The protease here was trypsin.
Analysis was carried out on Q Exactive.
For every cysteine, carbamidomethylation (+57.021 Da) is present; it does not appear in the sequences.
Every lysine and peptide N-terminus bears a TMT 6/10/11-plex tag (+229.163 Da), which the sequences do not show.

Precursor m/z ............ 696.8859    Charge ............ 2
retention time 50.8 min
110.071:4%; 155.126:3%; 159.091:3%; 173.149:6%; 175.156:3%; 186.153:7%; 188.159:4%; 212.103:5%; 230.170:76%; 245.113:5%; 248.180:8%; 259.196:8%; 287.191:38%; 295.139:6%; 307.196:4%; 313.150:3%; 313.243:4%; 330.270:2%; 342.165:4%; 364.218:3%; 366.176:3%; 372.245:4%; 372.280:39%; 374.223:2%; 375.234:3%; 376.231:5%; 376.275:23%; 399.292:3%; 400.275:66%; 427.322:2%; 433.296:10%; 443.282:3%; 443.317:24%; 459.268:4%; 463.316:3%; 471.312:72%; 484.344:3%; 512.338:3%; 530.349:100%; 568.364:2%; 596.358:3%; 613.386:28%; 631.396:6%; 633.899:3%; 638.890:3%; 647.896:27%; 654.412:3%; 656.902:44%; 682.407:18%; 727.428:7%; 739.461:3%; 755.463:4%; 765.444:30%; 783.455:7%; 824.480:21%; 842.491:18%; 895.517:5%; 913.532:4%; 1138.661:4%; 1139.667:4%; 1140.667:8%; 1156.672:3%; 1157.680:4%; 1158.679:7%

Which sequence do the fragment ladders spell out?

The neutral mass calculated from the precursor m/z 696.8859 and charge 2+ is 1391.757 Da.

The y series is read from the C-terminus and starts from water plus a proton (19.018):
y1 376.275: +357.257 = K(+229.16)
y2 433.296: +57.021 = G
y3 530.349: +97.053 = P
From: last y ion; to: whole peptide (MH+); difference: 862.42 = a gap, left open

b ions, from the N-terminus, starting at a proton (1.007):
b1 287.191: +286.184 = G with the terminal +229.16
b2 400.275: +113.084 = L/I
b3 471.312: +71.037 = A
b4 568.364: +97.052 = P
b5 682.407: +114.043 = N

From b 682.407, y 530.349 and the neutral mass: 181.02 = T(+79.97)

matched_peptide = GLAPNT(+79.97)PGK; calculated_mass = 1391.758 Da. The ladders do not distinguish L from I.

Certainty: 0.99
Peak assignments:
530.349 → y3
230.170 → cleaved tag
471.312 → b3
400.275 → b2
372.280 → a2
287.191 → b1
765.444 → b6-98
613.386 → y4-98
647.896 → precursor-98^2+
443.317 → a3
376.275 → y1
824.480 → y6-98
682.407 → b5
433.296 → y2
259.196 → a1
727.428 → y5-98
895.517 → y7-98
212.103 → internal PN
307.196 → y4-98^2+
654.412 → a5
512.338 → y3-18
364.218 → y5-98^2+
568.364 → b4